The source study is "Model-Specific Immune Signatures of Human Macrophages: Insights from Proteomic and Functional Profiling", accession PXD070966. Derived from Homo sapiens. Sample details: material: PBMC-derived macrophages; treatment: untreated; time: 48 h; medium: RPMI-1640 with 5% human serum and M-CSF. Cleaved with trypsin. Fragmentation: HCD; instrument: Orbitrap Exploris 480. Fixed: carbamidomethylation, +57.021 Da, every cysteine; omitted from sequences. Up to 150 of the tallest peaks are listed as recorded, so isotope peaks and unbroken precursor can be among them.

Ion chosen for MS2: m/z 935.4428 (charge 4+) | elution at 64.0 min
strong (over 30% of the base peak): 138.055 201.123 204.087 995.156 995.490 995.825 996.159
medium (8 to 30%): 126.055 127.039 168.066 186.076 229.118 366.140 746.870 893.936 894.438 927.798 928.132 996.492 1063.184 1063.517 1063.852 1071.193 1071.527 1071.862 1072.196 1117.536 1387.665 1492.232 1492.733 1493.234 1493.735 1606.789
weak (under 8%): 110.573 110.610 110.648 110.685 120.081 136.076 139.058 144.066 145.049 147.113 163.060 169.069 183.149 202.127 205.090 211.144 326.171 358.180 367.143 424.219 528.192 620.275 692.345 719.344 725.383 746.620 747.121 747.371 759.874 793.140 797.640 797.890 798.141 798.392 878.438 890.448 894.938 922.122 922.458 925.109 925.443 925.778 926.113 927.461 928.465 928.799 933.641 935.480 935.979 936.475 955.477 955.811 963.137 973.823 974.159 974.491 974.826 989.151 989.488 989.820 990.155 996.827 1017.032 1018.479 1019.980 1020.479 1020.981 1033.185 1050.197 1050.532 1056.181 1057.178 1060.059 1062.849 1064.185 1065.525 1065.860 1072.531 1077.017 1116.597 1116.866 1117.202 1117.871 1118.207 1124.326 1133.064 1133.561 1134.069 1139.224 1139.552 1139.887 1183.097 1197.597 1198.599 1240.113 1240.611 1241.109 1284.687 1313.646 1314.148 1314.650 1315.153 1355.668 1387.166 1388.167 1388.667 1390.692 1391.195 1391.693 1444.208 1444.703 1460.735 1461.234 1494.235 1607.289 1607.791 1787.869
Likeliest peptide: no confident match